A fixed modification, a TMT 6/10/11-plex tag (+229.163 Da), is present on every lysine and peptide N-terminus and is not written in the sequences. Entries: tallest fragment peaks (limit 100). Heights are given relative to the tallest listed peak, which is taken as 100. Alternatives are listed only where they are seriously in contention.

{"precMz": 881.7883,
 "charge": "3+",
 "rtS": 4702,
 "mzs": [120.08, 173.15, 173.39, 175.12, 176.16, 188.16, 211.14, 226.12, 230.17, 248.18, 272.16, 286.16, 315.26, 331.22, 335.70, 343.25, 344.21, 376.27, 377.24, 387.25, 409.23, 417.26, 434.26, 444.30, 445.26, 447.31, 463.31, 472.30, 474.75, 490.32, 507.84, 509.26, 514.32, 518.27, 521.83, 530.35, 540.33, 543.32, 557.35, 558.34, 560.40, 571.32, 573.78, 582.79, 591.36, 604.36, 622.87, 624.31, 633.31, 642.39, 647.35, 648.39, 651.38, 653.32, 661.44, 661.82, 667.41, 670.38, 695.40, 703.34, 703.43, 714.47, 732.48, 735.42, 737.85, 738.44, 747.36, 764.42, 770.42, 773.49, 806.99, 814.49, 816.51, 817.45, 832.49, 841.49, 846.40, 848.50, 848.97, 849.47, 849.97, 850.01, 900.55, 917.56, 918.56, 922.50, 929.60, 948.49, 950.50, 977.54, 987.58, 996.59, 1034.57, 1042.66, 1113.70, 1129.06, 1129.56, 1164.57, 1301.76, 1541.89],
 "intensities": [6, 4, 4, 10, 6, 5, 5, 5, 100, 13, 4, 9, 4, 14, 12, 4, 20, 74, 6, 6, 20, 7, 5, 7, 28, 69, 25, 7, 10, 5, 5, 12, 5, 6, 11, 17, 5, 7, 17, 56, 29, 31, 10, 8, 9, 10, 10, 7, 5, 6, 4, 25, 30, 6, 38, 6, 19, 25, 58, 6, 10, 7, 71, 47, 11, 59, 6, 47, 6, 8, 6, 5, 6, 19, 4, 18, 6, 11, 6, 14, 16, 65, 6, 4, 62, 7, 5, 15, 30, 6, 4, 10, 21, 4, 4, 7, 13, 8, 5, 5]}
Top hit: FGHVFMSETGTSVGEISGQSK
Match confidence: 0.99
Modifications: only the fixed ones; Molecular formula: C110[13C]8H185N27[15N]2O37S; Monoisotopic mass: 2642.3416 Da; Share of listed intensity explained: 34%; Order not fixed by the main ion series: T11-V13
Assignments: 230.17 intact tag | 376.27 y1 | 735.42 y5 | 571.32 b3 | 463.31 y2 | 648.39 y4 | 670.38 b4 | 1034.57 y8 | 409.23 b5(2+) | 817.45 b5 | 948.49 b6 | 509.26 b7-18(2+) | 335.70 b4(2+) | 848.50 y6 | 573.78 b8-18(2+) | 474.75 b6(2+) | 591.36 y3 | 286.16 b3(2+) | 582.79 b8(2+) | 1164.57 b8 | 624.31 b9-18(2+) | 543.32 a3 | 661.82 b10(2+) | 977.54 y7 | 703.34 b11-18(2+) | 642.39 a4 | 120.08 immonium F | 377.24 b1 | 518.27 b7(2+) | 434.26 b2 | 633.31 b9(2+)

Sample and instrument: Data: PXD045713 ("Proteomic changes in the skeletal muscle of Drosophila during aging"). organism=Drosophila melanogaster. Sample details: run type: fraction series; strain: w1118; material: thorax (skeletal muscle), male; mixed conditions: age 1 week and 8 weeks; fraction: 3. The proteins underwent trypsin digestion. Note that the data were acquired on Orbitrap Fusion with HCD fragmentation.